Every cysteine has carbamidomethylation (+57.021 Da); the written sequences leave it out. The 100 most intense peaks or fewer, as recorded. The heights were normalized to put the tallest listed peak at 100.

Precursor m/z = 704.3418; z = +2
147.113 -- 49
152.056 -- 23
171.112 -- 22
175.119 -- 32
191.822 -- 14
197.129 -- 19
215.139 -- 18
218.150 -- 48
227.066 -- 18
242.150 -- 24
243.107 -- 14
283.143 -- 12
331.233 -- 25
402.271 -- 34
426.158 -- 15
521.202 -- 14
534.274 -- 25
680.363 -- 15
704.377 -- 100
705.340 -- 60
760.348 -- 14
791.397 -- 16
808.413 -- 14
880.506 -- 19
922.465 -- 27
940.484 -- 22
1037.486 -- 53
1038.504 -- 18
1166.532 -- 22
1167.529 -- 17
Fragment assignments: 147.11 y_1 +K, 218.15 y_2 +A, 331.23 y_3 +L, 402.27 y_4 +A, 680.36 y_6 +DY, 808.41 y_7 +Q, 922.47 y_8 +N, 1037.49 y_9 +D, 1166.53 y_10 +E, 242.15 b_3 +AGL, 791.40 y_7-NH3, 171.11 internal GL, 243.11 internal NQ, 521.20 internal NQDY, 1167.53 y_10 13C
Proposed sequence: AGLEDNQDYALAK (99%)
PTMs: none | Molecular formula: C60H94N16O23 | Calculated mass: 1406.6678 Da | Mass error: +0.9 ppm | Matched intensity: 49% | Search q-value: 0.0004 | From protein: O-acetylhomoserine/O-acetylserine sulfhydrylase (metY, Q1LEF8) | Residues: 321-333 | Measured neutral mass: 1406.669 Da | Peptide ends: one end was not made by the enzyme | Order taken from the database: A1-L3, D8-Y9

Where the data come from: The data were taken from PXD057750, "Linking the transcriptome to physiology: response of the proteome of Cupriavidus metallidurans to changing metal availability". This sample is of Cupriavidus metallidurans CH34 origin. The sample: medium: Tris-buffered mineral salt medium with sodium gluconate. The proteins had been digested by trypsin. Fragmentation: HCD; instrument: Orbitrap Exploris 480.